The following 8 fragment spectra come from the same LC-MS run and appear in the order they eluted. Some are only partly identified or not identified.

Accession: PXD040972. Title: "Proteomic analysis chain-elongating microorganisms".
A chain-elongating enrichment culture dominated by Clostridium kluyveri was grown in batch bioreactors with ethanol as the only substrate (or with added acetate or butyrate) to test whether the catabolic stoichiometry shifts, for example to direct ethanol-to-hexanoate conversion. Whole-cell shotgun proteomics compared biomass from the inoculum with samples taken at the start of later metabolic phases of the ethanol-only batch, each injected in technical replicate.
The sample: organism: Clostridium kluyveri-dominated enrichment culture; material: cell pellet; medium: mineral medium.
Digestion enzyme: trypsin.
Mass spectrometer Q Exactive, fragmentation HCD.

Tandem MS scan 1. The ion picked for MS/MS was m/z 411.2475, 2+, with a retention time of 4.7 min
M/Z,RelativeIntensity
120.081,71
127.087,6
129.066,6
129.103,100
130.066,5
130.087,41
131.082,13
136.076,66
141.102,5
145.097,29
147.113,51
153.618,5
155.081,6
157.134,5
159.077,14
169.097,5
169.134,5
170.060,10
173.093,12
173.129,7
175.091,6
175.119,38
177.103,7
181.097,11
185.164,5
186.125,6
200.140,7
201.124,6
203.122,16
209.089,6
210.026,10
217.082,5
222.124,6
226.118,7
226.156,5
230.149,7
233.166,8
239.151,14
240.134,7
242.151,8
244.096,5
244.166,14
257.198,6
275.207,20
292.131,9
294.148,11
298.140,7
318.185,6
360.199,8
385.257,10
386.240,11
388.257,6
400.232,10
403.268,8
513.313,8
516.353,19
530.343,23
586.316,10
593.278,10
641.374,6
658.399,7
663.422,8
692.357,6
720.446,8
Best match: TGFIQKK
Certainty: 95%
Mods: none; Precursor error: -0.3 ppm; Bonds covered: 6 of 6
Identified fragments: 147.113 y(1) +K | 275.207 y(2) +K | 403.268 y(3) +Q | 516.353 y(4) +I | 663.422 y(5) +F | 720.446 y(6) +G | 159.077 b(2) +TG | 129.103 y(1)-H2O | 130.087 y(1)-NH3 | 257.198 y(2)-H2O | 385.257 y(3)-H2O | 386.240 y(3)-NH3 | 131.082 a(2) | 318.185 internal GFI | 120.081 immonium F

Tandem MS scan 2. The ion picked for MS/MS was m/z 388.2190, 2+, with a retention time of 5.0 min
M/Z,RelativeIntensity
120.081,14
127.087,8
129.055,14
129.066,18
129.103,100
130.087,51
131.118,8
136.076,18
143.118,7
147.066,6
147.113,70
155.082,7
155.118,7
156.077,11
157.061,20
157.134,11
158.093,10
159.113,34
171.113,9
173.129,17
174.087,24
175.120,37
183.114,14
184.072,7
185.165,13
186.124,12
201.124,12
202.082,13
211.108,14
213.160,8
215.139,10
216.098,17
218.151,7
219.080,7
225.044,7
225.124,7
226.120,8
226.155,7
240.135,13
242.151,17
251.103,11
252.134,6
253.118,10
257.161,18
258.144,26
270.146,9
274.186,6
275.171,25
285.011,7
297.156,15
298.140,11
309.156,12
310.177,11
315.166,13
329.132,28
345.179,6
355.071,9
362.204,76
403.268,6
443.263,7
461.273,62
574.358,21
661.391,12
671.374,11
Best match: NSLVSQK
Certainty: 95%
Mods: none; Precursor error: -0.2 ppm; Bonds covered: 6 of 6
Identified fragments: 147.113 y(1) +K | 275.171 y(2) +Q | 362.204 y(3) +S | 461.273 y(4) +V | 574.358 y(5) +L | 661.391 y(6) +S | 202.082 b(2) +NS | 315.166 b(3) +L | 129.103 y(1)-H2O | 130.087 y(1)-NH3 | 257.161 y(2)-H2O | 258.144 y(2)-NH3 | 345.179 y(3)-NH3 | 443.263 y(4)-H2O | 184.072 b(2)-H2O | 297.156 b(3)-H2O | 298.140 b(3)-NH3 | 174.087 a(2)

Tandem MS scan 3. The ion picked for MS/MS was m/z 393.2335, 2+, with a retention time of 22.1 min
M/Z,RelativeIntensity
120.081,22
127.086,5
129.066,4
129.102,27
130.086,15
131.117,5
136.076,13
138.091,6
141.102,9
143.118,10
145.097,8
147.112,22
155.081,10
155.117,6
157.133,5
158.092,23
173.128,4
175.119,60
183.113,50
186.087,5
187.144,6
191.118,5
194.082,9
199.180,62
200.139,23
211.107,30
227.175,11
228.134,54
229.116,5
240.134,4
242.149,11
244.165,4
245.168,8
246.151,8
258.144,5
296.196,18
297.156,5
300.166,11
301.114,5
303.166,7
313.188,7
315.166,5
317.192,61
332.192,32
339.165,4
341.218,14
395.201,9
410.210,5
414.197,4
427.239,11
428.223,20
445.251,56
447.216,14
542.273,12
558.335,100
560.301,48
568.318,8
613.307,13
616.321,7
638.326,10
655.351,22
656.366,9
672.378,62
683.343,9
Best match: LNLQAAR
Certainty: 98%
Mods: none; Precursor error: -3.9 ppm; Bonds covered: 5 of 6
Identified fragments: 175.119 y(1) +R | 317.192 y(3) +AA | 445.251 y(4) +Q | 558.335 y(5) +L | 672.378 y(6) +N | 228.134 b(2) +LN | 341.218 b(3) +L | 158.092 y(1)-NH3 | 300.166 y(3)-NH3 | 427.239 y(4)-H2O | 428.223 y(4)-NH3 | 655.351 y(6)-NH3 | 211.107 b(2)-NH3 | 200.139 a(2) | 242.149 internal LQ | 313.188 internal LQA

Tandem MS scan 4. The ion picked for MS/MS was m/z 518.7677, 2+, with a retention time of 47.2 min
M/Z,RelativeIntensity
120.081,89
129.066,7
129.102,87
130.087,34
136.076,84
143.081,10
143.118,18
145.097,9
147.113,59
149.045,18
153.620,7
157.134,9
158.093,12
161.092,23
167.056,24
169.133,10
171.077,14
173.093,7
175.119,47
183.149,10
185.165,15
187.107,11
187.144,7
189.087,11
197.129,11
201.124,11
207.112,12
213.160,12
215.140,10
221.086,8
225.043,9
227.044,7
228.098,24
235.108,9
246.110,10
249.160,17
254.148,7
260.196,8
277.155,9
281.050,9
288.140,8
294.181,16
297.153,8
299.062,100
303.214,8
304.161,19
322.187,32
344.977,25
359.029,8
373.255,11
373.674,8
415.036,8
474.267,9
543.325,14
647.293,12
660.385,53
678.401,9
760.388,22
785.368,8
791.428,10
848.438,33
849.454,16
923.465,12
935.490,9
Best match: TSGMGMVVVR
Certainty: 90%
Mods: none; Precursor error: +0.3 ppm; Bonds covered: 6 of 9
Identified fragments: 175.119 y(1) +R | 373.255 y(3) +VV | 660.385 y(6) +GMV | 791.428 y(7) +M | 848.438 y(8) +G | 935.490 y(9) +S | 189.087 b(2) +TS | 246.110 b(3) +G | 158.093 y(1)-NH3 | 322.187 y(6)-NH3^2+ | 171.077 b(2)-H2O | 228.098 b(3)-H2O | 161.092 a(2) | 288.140 internal GMV

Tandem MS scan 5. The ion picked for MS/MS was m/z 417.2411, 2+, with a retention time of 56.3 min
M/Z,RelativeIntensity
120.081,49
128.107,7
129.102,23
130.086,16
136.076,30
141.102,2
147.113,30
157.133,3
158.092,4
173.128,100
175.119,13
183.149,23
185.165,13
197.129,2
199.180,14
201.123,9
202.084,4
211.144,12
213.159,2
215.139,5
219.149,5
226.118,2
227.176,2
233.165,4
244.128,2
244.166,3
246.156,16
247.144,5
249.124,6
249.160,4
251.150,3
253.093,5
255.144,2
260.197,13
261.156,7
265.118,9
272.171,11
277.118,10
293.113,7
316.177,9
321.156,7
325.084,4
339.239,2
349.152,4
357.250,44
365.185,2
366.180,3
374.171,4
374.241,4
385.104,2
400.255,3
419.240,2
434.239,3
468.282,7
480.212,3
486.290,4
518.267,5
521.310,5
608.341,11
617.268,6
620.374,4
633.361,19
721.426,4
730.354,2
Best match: SLFEPIK
Certainty: 85%
Mods: none; Precursor error: -2.2 ppm; Bonds covered: 5 of 6
Identified fragments: 147.113 y(1) +K | 260.197 y(2) +I | 357.250 y(3) +P | 486.290 y(4) +E | 633.361 y(5) +F | 201.123 b(2) +SL | 129.102 y(1)-H2O | 130.086 y(1)-NH3 | 339.239 y(3)-H2O | 468.282 y(4)-H2O | 173.128 a(2) | 183.149 internal PI-CO | 211.144 internal PI | 249.124 internal FE-CO | 277.118 internal FE | 374.171 internal FEP | 120.081 immonium F

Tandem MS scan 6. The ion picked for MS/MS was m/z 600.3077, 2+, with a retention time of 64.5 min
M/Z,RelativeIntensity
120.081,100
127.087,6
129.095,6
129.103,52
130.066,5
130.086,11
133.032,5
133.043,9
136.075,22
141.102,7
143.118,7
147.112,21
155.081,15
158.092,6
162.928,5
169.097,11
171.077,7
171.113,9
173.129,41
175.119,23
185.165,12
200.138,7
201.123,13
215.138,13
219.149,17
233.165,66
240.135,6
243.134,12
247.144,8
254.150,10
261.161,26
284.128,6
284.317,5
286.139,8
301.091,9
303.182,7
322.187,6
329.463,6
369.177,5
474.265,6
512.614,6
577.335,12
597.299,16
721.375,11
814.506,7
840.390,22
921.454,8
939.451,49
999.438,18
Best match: FIVNETSSFR
Certainty: 85%
Mods: none; Precursor error: +2.2 ppm; Bonds covered: 6 of 9
Identified fragments: 175.119 y(1) +R | 322.187 y(2) +F | 597.299 y(5) +TSS | 840.390 y(7) +NE | 939.451 y(8) +V | 261.161 b(2) +FI | 474.265 b(4) +VN | 158.092 y(1)-NH3 | 921.454 y(8)-H2O | 233.165 a(2) | 120.081 immonium F

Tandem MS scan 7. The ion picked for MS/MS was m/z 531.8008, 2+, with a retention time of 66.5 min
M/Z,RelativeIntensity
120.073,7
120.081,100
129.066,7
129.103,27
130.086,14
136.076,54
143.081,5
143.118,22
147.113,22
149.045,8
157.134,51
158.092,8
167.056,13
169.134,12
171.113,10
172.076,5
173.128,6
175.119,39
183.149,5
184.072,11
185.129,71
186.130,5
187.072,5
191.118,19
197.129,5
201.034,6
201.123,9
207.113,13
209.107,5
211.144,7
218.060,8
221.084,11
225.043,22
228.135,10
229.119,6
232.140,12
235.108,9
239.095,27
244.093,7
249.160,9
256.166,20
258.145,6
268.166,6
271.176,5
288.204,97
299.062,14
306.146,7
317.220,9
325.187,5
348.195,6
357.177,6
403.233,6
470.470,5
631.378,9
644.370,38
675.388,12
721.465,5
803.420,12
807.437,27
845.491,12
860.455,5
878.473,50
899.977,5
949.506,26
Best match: LAAYLQDIR
Certainty: 95%
Mods: none; Precursor error: +0.1 ppm; Bonds covered: 7 of 8
Identified fragments: 175.119 y(1) +R | 288.204 y(2) +I | 403.233 y(3) +D | 644.370 y(5) +LQ | 807.437 y(6) +Y | 878.473 y(7) +A | 949.506 y(8) +A | 185.129 b(2) +LA | 256.166 b(3) +A | 158.092 y(1)-NH3 | 271.176 y(2)-NH3 | 860.455 y(7)-H2O | 157.134 a(2) | 143.081 internal AA | 201.123 internal DI-CO | 207.113 internal AY-CO | 229.119 internal DI | 235.108 internal AY | 244.093 internal QD | 306.146 internal AAY | 348.195 internal AYL | 357.177 internal LQD | 136.076 immonium Y | 186.130 b(2) M+1

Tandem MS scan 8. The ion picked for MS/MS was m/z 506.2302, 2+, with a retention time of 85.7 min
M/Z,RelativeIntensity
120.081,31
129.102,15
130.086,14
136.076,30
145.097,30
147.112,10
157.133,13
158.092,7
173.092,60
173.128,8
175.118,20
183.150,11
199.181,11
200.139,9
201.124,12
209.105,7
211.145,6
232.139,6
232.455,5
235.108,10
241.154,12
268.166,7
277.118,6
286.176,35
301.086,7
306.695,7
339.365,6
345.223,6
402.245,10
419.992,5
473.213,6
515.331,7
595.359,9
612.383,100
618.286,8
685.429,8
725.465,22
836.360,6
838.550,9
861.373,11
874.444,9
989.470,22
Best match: no peptide assigned
Part of the spectrum fits: TALLPILNR (2+, m/z 505.82): 173.092 b(2) | 175.118 y(1) | 286.176 b(3) | 402.245 y(3) | 515.331 y(4) | 612.383 y(5) | 725.465 y(6) | 838.550 y(7)